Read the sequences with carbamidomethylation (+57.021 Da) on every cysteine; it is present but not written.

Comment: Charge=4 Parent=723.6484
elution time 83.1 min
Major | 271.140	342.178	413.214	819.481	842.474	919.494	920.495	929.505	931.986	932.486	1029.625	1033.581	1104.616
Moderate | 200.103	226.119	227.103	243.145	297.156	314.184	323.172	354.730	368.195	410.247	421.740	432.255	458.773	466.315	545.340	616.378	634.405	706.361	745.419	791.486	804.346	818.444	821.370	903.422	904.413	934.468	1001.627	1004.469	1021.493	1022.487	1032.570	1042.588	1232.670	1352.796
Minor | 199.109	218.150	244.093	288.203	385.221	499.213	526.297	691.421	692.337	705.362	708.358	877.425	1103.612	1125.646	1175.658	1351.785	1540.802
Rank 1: RPIVPAGQPLPPQPSANEISPEALASVR
Confidence in the match: 99%
Close rivals: nothing close
Calculated monoisotopic mass: 2890.5665 Da
Precursor mass error: -0.7 ppm
Cleavages seen: 14 of 27
Source protein: GcrA cell cycle regulator (Pden_2043, A1B3P1)
Species: Paracoccus denitrificans
Identified fragments: [(819.48, "b(8)"), (842.47, "y(8)"), (932.49, "y(18)++ isotope"), (929.51, "y(9)"), (1029.63, "b(10)"), (931.99, "y(18)++"), (421.74, "y(8)++"), (466.32, "b(4)"), (1001.63, "a(10)"), (410.25, "b(8)++"), (323.17, "internal PPQ"), (616.38, "y(6)"), (226.12, "internal PAG"), (458.77, "b(9)++"), (432.26, "y(4)"), (1042.59, "y(10)"), (791.49, "a(8)"), (745.42, "y(7)"), (545.34, "y(5)"), (634.41, "b(6)"), (1351.79, "b(13)"), (691.42, "b(7)"), (499.21, "internal PSANE"), (1540.80, "y(15)")]

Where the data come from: The sample comes from Paracoccus denitrificans PD1222. Sample details: strain: PD1222; material: cells; time: mid-exponential phase; extract: SDS lysate, tryptic peptides (SP3). Digest: trypsin. For these measurements the instrument was Q Exactive.